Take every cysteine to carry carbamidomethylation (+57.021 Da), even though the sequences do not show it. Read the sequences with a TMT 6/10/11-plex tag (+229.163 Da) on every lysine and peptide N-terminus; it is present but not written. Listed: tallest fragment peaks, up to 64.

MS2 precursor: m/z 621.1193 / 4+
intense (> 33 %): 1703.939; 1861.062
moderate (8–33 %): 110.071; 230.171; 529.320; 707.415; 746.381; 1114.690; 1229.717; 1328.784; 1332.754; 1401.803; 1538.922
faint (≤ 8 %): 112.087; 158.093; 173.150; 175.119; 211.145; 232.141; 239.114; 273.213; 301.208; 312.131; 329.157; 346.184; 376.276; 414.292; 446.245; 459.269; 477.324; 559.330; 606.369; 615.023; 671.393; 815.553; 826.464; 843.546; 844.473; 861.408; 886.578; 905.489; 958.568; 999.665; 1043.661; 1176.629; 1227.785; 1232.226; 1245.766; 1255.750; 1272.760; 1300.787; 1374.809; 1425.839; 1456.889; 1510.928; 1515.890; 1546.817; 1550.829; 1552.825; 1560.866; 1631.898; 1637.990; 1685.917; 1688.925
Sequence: SEIPTKDVPIVHTETK (confidence 99%)
PTMs: only the fixed ones; Elemental formula: C103[13C]12H192N23[15N]3O33; Bond coverage: 12 of 15; From protein: Protein 4.1 (EPB41, P11171); Taxon: Homo sapiens; Observed mass: 2480.448 Da
Fragment annotation: Imm-H 110.07, intact tag 230.17, y1 376.28, b2 446.25, y2 477.32, b3 559.33, y3 606.37, internal PTKD 671.39, y4 707.42, y5-H2O 826.46, y5 844.47, b6 1114.69, b7 1229.72, a8 1300.79, b8 1328.78, b9 1425.84, a10 1510.93, b10 1538.92, b11 1637.99

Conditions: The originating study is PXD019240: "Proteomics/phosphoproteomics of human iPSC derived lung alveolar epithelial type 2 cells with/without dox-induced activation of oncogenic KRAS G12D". The sample was obtained from Homo sapiens. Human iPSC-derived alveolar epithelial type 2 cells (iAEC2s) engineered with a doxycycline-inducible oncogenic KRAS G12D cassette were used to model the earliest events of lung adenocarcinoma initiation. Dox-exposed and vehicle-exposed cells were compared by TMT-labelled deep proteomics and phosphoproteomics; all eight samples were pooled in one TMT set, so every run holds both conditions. The protein sample was treated with trypsin for digestion. Note that the instrument was Q Exactive HF-X. Processing: isotope clusters collapsed and converted to charge 1; other peaks left as measured.